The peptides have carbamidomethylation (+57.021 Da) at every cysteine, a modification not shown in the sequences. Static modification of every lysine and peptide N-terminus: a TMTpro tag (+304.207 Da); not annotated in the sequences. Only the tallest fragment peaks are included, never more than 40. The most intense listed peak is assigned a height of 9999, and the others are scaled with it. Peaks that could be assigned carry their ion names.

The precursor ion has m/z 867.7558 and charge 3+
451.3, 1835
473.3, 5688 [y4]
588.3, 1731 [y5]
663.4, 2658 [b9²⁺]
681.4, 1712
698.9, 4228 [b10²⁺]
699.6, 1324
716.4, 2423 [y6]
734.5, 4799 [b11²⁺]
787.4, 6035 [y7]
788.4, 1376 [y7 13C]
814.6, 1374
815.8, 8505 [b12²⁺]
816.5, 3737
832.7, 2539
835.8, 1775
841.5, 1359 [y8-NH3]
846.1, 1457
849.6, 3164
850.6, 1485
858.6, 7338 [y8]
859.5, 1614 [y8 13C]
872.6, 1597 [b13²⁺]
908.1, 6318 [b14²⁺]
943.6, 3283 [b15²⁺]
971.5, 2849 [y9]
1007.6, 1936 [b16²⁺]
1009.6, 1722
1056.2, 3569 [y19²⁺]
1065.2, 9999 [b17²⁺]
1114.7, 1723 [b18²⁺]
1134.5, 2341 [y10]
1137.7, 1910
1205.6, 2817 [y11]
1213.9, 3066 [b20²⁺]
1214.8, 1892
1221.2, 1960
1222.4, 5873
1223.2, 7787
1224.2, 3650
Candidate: ADRDESSPYAAM[Dioxidation]LAAQDVAQR (prob. 0.90)
Modified residues: dioxidation on M12 | Elemental formula: C101[13C]7H174N30[15N]2O40S | Intensity explained: 66% | Bonds covered: 12 of 20 | Taxon: Homo sapiens | Precursor neutral mass: 2600.246 Da

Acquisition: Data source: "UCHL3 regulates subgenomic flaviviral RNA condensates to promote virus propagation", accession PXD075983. Species: Homo sapiens. Sample conditions: strain: HEK293; material: streptavidin pulldown of cell lysate; extract: biotinylated proteins (BASU proximity labelling, streptavidin enrichment); mixed conditions: ZIKV sfRNA-BoxB or control RNA motif, Zika virus or mock infection. The protease used was trypsin. MS instrument: Q Exactive HF | fragmentation: CID. MS2 resolution: low (0.5 m/z tolerance).